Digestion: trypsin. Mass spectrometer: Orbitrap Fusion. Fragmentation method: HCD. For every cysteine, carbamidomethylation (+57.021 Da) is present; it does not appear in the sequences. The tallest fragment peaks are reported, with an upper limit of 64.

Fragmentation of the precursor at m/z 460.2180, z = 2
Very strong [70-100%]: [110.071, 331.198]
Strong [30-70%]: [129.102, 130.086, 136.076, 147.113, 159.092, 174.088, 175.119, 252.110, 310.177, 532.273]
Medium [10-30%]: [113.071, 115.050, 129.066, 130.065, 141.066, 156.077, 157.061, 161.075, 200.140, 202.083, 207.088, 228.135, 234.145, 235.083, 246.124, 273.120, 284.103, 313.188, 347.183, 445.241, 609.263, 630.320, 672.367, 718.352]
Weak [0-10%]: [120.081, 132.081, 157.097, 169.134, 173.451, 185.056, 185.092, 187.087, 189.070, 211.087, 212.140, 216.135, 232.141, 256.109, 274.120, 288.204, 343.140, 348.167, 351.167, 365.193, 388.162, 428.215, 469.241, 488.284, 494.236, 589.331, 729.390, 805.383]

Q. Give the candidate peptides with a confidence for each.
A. NSWSNPSK (very strong, 99%)

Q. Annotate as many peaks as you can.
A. 129.102 -> y(1)-H2O, 130.086 -> y(1)-NH3, 147.113 -> y(1), 159.092 -> imm W, 174.088 -> a(2), 185.056 -> b(2)-NH3, 202.083 -> b(2), 216.135 -> y(2)-H2O, 234.145 -> y(2), 313.188 -> y(3)-H2O, 331.198 -> y(3), 351.167 -> y(6)-NH3++, 388.162 -> b(3), 428.215 -> y(4)-NH3, 445.241 -> y(4), 532.273 -> y(5), 718.352 -> y(6), 805.383 -> y(7)